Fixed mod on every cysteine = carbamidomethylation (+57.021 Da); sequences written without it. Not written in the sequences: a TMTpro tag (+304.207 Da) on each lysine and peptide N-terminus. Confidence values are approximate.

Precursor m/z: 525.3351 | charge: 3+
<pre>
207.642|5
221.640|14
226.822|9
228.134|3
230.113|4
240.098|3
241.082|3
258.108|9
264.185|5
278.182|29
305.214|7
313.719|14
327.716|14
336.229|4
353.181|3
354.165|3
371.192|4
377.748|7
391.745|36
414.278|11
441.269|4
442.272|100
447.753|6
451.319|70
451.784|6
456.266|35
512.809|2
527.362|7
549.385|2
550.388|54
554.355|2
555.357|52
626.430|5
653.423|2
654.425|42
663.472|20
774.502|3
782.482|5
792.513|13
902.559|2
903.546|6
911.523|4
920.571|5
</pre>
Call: HLVQELVK, probability 0.99
Formula: C60[13C]14H126N14[15N]4O18 | Theoretical neutral mass: 1572.9849 Da | Mass error: -0.9 ppm | Bond coverage: 7 of 7 | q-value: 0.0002 | Order not shown by the fragments: none
Annotation: b(1)+ = 442.272; y(1)+ = 451.319; y(2)+ = 550.388; b(2)+ = 555.357; b(3)+ = 654.425; b(4)++ = 391.745; b(5)++ = 456.266; b(2)++ = 278.182; y(3)+ = 663.472; b(3)++ = 327.716; b(1)++ = 221.640; y(4)+ = 792.513; a(1)+ = 414.278; int. QE = 258.108; a(2)+ = 527.362; cleaved tag = 305.214; b(5)-NH3++ = 447.753; y(5)-NH3+ = 903.546; y(5)-H2O++ = 451.784; y(5)+ = 920.571; a(3)+ = 626.430; b(4)+ = 782.482; b(5)+ = 911.523; int. QEL = 371.192; int. QE-CO = 230.113; y(4)-H2O+ = 774.502; int. VQ = 228.134; int. QE-H2O = 240.098; int. QEL-H2O = 353.181; b(6)++ = 512.809; y(5)-H2O+ = 902.559

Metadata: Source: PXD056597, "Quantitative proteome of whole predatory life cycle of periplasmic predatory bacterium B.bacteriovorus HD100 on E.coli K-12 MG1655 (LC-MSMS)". Taxonomy: Bdellovibrio bacteriovorus HD100. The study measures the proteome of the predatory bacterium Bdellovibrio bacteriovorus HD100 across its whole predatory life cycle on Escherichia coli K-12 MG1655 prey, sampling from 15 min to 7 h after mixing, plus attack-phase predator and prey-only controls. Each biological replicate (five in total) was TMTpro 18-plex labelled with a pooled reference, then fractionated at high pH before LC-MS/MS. The protease used was trypsin. These spectra were measured on Orbitrap Fusion Lumos.